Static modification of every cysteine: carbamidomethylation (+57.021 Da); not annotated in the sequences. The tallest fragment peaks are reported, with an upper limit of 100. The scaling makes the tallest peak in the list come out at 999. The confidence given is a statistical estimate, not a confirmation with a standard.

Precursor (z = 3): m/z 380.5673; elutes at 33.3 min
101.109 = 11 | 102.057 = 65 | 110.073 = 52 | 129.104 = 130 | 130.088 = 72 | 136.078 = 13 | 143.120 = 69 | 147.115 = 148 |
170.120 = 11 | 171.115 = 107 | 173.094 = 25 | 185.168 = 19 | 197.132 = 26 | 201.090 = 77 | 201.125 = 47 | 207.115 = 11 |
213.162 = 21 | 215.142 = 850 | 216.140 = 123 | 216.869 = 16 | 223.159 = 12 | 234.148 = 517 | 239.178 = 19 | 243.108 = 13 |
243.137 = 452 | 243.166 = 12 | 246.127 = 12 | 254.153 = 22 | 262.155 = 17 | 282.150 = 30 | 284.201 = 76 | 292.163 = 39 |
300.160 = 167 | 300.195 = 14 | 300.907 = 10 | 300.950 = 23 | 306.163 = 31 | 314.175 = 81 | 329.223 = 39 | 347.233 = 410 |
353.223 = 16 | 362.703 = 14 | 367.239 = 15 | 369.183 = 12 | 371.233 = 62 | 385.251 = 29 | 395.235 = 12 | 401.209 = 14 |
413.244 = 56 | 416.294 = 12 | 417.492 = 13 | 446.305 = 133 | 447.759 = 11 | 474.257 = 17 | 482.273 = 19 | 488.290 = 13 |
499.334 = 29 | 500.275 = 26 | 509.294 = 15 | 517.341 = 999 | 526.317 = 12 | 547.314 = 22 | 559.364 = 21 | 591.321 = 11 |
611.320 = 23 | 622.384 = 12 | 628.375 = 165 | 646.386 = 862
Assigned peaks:
101.11 imm(K)
110.07 imm(H)
129.10 y1-H2O
130.09 y1-NH3
147.12 y1
306.16 b5++
362.70 b6++
416.29 y4
447.76 b8++
474.26 b4
488.29 b9-H2O++
611.32 b5
Candidate: RVMSHLLGVK [highly likely]
Modified residues: none
Elemental formula: C50H90N16O12S
Explained intensity: 8%
Backbone bonds with an ion: 5 of 9
Source protein: Phosphoenolpyruvate-protein phosphotransferase (ptsP, A0AAW9K5H8)
Neutral mass: 1138.680 Da

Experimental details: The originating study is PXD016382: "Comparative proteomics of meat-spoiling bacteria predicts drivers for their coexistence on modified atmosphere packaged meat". Recorded for this sample: material: bacterial cells; medium: meat simulation medium; time: exponential growth phase. The digesting enzyme was trypsin. Acquisition details: instrument Q Exactive HF-X, fragmentation HCD.